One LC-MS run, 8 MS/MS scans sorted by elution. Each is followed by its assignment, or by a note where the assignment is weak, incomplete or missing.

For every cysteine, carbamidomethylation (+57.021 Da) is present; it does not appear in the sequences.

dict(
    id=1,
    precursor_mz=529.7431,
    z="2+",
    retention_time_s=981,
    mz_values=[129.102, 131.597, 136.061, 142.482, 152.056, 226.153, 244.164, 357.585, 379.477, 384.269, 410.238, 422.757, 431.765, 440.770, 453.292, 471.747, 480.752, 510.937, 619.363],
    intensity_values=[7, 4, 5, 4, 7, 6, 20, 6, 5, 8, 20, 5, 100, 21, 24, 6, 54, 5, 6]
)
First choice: KPRAT[Phospho]T[Phospho]PK - good
Mass error: -0.6 ppm; Cleavages seen: 3 of 7; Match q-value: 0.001; Order taken from the database: K1-P2, R3-A4, P7-K8
Annotation: precursor-H3PO4++ at 480.752 | b4+ at 453.292 | y2+ at 244.164 | y1-H2O+ at 129.102 | b2+ at 226.153

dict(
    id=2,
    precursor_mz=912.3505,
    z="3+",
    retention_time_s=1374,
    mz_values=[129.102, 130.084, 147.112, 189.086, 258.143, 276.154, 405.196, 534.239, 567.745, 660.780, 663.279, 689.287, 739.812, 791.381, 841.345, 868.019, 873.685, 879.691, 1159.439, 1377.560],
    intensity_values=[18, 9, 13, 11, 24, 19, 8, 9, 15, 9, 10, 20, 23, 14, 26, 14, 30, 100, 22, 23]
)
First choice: DTDS[Phospho]DREAGTETGGENNDKEEEEK - tentative; else DT[Phospho]DSDREAGTETGGENNDKEEEEK - speculative; else DTDSDREAGT[Phospho]ETGGENNDKEEEEK - speculative
Localization is not certain.
Annotation, assuming the first: precursor-H3PO4+++ at 879.691 | y2-H2O+ at 258.143 | y13++ at 739.812 | y12+ at 1377.560 | b11-H3PO4+ at 1159.439 | y12++ at 689.287 | y2+ at 276.154 | y1-H2O+ at 129.102 | y9++ at 567.745 | y6+ at 791.381 | y1+ at 147.112 | a2+ at 189.086 | y5+ at 663.279 | y1-NH3+ at 130.084 | y4+ at 534.239 | y11++ at 660.780 | y3+ at 405.196

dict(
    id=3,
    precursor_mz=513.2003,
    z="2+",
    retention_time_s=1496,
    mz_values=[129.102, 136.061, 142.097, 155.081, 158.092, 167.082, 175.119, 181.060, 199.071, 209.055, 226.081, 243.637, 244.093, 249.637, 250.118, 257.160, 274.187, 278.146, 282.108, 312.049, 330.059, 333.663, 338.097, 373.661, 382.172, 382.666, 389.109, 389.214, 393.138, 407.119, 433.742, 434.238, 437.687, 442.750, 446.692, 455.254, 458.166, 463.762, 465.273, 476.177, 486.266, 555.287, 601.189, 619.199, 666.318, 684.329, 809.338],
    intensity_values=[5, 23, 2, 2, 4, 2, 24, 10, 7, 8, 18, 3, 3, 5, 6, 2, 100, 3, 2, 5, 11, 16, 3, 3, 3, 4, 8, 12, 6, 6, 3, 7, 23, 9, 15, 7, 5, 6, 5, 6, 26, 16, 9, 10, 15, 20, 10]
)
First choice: ENES[Phospho]PDVR - firm
Mass error: -0.2 ppm; Cleavages seen: 5 of 7; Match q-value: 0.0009; Order taken from the database: E1-N2, E3-S4
Annotation: y2+ at 274.187 | y4+ at 486.266 | y1+ at 175.119 | y6-H3PO4+ at 684.329 | b2-H2O+ at 226.081 | y5-H3PO4+ at 555.287 | y3+ at 389.214 | y1-NH3+ at 158.092 | y5-H3PO4++ at 278.146 | y4++ at 243.637 | b2+ at 244.093 | y2-NH3+ at 257.160

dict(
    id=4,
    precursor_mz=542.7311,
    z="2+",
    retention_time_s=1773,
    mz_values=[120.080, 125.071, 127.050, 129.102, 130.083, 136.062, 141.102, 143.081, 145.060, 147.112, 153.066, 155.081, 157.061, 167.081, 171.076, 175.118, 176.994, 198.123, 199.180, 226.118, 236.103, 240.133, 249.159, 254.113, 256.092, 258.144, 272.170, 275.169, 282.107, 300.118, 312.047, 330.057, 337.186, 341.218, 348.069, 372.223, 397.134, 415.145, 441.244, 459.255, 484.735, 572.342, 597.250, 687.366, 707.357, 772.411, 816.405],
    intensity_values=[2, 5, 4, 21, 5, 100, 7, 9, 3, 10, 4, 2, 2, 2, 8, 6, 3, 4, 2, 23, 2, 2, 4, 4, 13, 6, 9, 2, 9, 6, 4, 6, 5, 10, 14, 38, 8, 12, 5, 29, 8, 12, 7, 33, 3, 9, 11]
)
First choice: S[Phospho]TEDLSPQK - tentative; else ST[Phospho]EDLSPQK - tentative
Localization is not certain.
Annotation, assuming the first: y3+ at 372.223 | y6+ at 687.366 | y4+ at 459.255 | y1-H2O+ at 129.102 | y5+ at 572.342 | b4-H3PO4+ at 415.145 | y7+ at 816.405 | y1+ at 147.112 | b2-H3PO4+ at 171.076 | b3-H3PO4+ at 300.118 | y2-NH3+ at 258.144 | y4-H2O+ at 441.244 | y2+ at 275.169

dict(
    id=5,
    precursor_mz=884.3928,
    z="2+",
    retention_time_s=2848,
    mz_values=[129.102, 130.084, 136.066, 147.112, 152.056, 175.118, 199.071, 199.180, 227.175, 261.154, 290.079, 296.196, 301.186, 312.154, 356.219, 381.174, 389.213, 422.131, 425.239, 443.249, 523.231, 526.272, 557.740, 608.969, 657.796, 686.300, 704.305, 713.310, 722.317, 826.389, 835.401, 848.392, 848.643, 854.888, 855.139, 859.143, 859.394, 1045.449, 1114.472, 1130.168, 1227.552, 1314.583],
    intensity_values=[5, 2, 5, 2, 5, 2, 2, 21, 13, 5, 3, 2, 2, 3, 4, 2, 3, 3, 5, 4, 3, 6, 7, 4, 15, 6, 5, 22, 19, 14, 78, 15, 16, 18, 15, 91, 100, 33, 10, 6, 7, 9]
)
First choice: LIESLS[Phospho]PDFCHQNK - firm
Mass error: +0.7 ppm; Cleavages seen: 9 of 13; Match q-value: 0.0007; Order taken from the database: L5-S6, P7-F9
Annotation: precursor-H3PO4++ at 835.401 | y8+ at 1045.449 | a2+ at 199.180 | y12-H3PO4++ at 722.317 | y11-H3PO4++ at 657.796 | b2+ at 227.175 | y9-H3PO4+ at 1114.472 | y11-H3PO4+ at 1314.583 | y10-H3PO4+ at 1227.552 | y9-H3PO4++ at 557.740 | y5+ at 686.300 | y4+ at 526.272 | b4-H2O+ at 425.239 | y2+ at 261.154 | y1-H2O+ at 129.102 | b4+ at 443.249 | b3+ at 356.219 | y8++ at 523.231 | y3+ at 389.213 | y1+ at 147.112 | y1-NH3+ at 130.084

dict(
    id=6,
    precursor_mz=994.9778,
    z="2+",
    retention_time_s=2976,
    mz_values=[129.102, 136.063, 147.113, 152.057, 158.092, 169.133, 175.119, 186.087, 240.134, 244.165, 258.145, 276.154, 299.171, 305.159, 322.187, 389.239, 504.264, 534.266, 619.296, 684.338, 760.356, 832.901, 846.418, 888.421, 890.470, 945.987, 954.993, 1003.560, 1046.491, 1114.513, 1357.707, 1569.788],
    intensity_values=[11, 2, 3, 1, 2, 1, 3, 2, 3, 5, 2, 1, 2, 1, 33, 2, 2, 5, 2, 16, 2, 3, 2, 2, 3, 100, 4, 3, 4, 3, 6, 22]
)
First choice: LIS[Phospho]VEPRPEQPEPDFR - firm
Mass error: +0.3 ppm; Cleavages seen: 7 of 15; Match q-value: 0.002; Order taken from the database: L1-E5, P6-R7, P8-E9, P11-E12, P13-D14
Annotation: precursor-H3PO4++ at 945.987 | y2+ at 322.187 | b14-H3PO4+ at 1569.788 | y11++ at 684.338 | b12-H3PO4+ at 1357.707 | y4+ at 534.266 | y1+ at 175.119 | b9-H3PO4+ at 1003.560 | y14-H3PO4++ at 832.901 | y9+ at 1114.513 | y7+ at 888.421 | y6+ at 760.356 | y1-NH3+ at 158.092 | y2-NH3+ at 305.159

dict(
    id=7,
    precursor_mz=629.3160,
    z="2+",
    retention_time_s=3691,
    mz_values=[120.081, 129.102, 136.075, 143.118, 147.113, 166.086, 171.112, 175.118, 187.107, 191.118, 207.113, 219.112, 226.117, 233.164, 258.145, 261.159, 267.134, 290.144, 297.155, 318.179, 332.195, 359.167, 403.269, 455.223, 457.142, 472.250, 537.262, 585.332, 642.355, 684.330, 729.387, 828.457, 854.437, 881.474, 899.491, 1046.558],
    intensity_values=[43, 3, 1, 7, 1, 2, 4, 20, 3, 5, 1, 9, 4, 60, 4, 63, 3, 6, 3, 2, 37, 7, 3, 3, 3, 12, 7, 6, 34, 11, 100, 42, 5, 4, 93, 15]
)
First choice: IFAVSGLIS[Phospho]DR - firm
Mass error: +0.7 ppm; Cleavages seen: 5 of 10; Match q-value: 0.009; Order taken from the database: I1-F2, V4-I8
Annotation: y7-H3PO4+ at 729.387 | y9-H3PO4+ at 899.491 | b2+ at 261.159 | a2+ at 233.164 | immonium F at 120.081 | y8-H3PO4+ at 828.457 | b3+ at 332.195 | y6-H3PO4+ at 642.355 | y1+ at 175.118 | y10-H3PO4+ at 1046.558 | y4-H3PO4+ at 472.250 | int FA at 219.112 | y3-H3PO4+ at 359.167 | int AV-CO at 143.118 | y5-H3PO4+ at 585.332 | y2+ at 290.144 | int FA-CO at 191.118 | int AVS at 258.145 | int AV at 171.112 | y3+ at 457.142 | int VS at 187.107 | int FAV at 318.179

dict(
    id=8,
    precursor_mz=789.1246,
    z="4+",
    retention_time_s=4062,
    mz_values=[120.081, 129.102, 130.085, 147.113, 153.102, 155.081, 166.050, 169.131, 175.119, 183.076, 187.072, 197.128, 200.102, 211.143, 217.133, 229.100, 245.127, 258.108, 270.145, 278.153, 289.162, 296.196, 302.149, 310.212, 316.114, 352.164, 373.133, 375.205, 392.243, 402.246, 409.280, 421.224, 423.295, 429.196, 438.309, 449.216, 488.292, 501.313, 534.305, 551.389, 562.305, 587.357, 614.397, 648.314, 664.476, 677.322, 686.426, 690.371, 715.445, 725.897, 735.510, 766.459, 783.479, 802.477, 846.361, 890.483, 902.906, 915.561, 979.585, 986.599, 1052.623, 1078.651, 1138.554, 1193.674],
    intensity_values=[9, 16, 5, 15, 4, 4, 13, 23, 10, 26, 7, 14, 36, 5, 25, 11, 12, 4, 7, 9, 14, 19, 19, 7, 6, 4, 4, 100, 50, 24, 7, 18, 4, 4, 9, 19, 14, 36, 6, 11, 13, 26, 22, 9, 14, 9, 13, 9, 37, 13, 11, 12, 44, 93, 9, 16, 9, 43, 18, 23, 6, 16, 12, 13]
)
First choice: AQPFGFIDS[Phospho]DTDAEEERIPATPVVIPMK - fair; else AQPFGFIDSDT[Phospho]DAEEERIPATPVVIPMK - speculative
Localization is not certain.
Annotation, assuming the first: y3+ at 375.205 | y7++ at 392.243 | y7+ at 783.479 | b2+ at 200.102 | y5+ at 587.357 | b2-NH3+ at 183.076 | int PVV at 296.196 | int PFGF at 449.216 | int PFG at 302.149 | y16++ at 890.483 | y1-H2O+ at 129.102 | y1+ at 147.113 | y4+ at 488.292 | y6+ at 686.426 | int PFGFI at 562.305 | y7-NH3+ at 766.459 | y2+ at 278.153 | b6+ at 648.314 | immonium F at 120.081 | int PVVI at 409.280 | int PAT at 270.145 | int VIP at 310.212 | y10+ at 1052.623 | int DAE at 316.114 | y1-NH3+ at 130.085 | int FGF at 352.164
Apparently also in the isolation window: KPLVIIAEDVDGEALSTLVLNR (3+), giving y1+ at 175.119 | y2+ at 289.162 | y3+ at 402.246 | b4+ at 438.309 | y4+ at 501.313 | b5+ at 551.389 | y5+ at 614.397 | b6+ at 664.476 | y6+ at 715.445 | b7+ at 735.510 | y7+ at 802.477 | y8+ at 915.561 | b9+ at 979.585 | y9+ at 986.599 | b10+ at 1078.651 | b11+ at 1193.674

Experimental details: The sample comes from Homo sapiens. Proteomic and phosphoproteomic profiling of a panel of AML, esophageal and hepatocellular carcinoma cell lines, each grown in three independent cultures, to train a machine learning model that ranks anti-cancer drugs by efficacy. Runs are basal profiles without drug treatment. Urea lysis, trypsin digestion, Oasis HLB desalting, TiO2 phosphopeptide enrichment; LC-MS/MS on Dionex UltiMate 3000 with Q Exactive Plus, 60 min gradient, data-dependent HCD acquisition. The sample: material: cancer cell line. Proteolysis was carried out with trypsin. Note that the instrument was Q Exactive Plus.